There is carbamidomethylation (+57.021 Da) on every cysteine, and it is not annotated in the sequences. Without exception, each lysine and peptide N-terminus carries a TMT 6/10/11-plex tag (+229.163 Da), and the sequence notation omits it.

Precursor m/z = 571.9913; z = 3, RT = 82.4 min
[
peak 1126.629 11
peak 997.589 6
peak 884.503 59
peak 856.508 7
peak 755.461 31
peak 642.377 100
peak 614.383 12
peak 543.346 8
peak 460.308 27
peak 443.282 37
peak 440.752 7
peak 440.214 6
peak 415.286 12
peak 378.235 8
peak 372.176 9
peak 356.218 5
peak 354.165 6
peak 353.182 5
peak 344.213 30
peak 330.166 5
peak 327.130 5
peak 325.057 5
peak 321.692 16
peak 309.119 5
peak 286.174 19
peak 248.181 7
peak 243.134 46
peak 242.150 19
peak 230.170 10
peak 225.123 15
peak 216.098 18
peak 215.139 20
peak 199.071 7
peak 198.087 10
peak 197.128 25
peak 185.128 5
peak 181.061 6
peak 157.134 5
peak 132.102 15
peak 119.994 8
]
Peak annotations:
y1 132.102
b1 344.213
b2 443.282
b4 642.377
b5 755.461
b6 884.503
b7 997.589
b8 1126.629
y2-H2O 242.150
y2-NH3 243.134
y3-NH3 330.166
a2 415.286
a3 543.346
a4 614.383
a6 856.508
internal AL-CO 157.134
internal AL 185.128
internal QS-H2O 198.087
internal QS 216.098
internal EIE-H2O 354.165
internal LEI 356.218
internal EIE 372.176
cleaved tag 230.170
Call: NVQALEIELQSQL, 99%
PTMs: only the fixed ones
Monoisotopic mass: 1712.9512 Da
Precursor error: +0.5 ppm
Explained intensity: 71%
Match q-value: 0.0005
From protein: Keratin, type I cytoskeletal 10 (KRT10, P13645)
Precursor neutral mass: 1712.952 Da
Specificity: one end was not made by the enzyme

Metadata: The biological source of the sample is Homo sapiens. The study asks how N-glycosylation and ER quality control factors limit plasma membrane trafficking of PMP22 and its Charcot-Marie-Tooth disease variants. Myc-tagged wild type, glycosylation-deficient N41Q and unstable L16P PMP22 were expressed in HEK293 cells and co-immunoprecipitated with anti-myc beads; interacting proteins were quantified by TMT 6-plex against mock (untagged) controls. Conditions of this sample: strain: HEK293; material: cell lysate; treatment: anti-myc co-immunoprecipitation (PMP22 bait); extract: anti-myc immunoprecipitate; method: TMT 6-plex, MudPIT LC-MS/MS. Proteins were proteolysed with trypsin. Fragmentation: HCD.